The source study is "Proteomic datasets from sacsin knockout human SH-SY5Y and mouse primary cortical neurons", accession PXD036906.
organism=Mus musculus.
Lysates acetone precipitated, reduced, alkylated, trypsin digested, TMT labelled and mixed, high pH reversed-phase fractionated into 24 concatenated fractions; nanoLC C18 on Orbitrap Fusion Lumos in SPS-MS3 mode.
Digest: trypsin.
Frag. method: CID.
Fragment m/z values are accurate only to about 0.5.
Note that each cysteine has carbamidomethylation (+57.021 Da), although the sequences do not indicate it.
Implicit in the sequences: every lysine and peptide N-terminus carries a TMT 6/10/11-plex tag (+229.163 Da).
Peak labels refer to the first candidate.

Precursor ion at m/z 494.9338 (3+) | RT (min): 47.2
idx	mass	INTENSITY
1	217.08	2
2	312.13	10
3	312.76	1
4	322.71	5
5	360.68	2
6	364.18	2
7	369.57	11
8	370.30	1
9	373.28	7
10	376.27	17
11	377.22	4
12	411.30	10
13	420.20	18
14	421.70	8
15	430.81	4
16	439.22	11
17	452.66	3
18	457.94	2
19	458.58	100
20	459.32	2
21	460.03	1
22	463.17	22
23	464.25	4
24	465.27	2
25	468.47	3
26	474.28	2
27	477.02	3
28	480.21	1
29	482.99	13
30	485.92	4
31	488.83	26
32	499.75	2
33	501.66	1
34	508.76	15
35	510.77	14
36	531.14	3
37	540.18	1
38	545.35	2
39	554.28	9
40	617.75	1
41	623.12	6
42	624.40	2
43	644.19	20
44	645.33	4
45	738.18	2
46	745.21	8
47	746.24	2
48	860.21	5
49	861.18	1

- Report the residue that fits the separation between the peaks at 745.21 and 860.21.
  gap=115.00; residue=aspartate (D); residue mass=115.03

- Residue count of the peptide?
  9 residues.

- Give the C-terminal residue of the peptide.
  Lysine [K].

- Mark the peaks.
  y1 = 376.27; y2 = 463.17; y3 = 623.12; y3 2+ = 312.13; y4 = 738.18; y4 2+ = 369.57; y5 2+ = 420.20; b3 = 531.14; b4 = 644.19; b4 2+ = 322.71; b5 = 745.21; b5 2+ = 373.28; b6 = 860.21; b7 2+ = 510.77; b8 2+ = 554.28; b5-H2O 2+ = 364.18; b6-H2O 2+ = 421.70; precursor-H2O 3+ = 488.83; y1 isotope = 377.22; y2 isotope = 464.25; b4 isotope = 645.33; b5 isotope = 746.24; b6 isotope = 861.18

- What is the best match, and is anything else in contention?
  ETAITDCSK, confident

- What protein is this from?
  Tetratricopeptide repeat protein 1 (Ttc1, Q91Z38), residues 172 to 180.

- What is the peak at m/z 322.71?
  m/z 322.71 is assigned as b4 2+, that is, the first 4 residues (ETAI), charge 2+.

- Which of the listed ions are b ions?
  b3, b4, b5, b6, b7 and b8.